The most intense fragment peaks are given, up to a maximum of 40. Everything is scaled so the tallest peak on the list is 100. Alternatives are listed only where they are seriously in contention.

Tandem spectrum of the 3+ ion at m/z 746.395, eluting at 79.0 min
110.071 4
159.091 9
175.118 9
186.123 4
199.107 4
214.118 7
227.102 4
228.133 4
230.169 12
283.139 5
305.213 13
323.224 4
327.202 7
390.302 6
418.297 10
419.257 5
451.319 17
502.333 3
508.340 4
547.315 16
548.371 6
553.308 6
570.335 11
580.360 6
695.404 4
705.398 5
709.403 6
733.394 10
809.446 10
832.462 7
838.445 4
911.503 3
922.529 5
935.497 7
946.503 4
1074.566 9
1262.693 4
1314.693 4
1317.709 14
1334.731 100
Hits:
- (tmtpro)-NQWVNLNEPEEEK(tmtpro) (99%)
Calculated mass: 2236.1621 Da; Explained intensity: 31%; Cleavages seen: 10 of 12; Observed mass: 2236.163 Da
Fragment assignments: 159.091 -> imm(W), 305.213 -> cleaved tag, 327.202 -> int(VNL), 419.257 -> b1, 451.319 -> y1, 547.315 -> b2, 580.360 -> y2, 705.398 -> a3, 709.403 -> y3, 733.394 -> b3, 832.462 -> b4, 838.445 -> y4, 935.497 -> y5, 946.503 -> b5

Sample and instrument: Organism: Mus musculus. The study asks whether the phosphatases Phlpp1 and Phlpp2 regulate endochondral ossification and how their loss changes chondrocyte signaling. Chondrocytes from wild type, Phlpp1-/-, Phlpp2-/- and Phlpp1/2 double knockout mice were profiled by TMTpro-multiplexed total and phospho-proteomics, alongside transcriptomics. Recorded for this sample: material: chondrocytes; extract: total protein (unenriched); fraction: 10. Proteins were cut into peptides with trypsin. Note that the instrument was Orbitrap Fusion Lumos.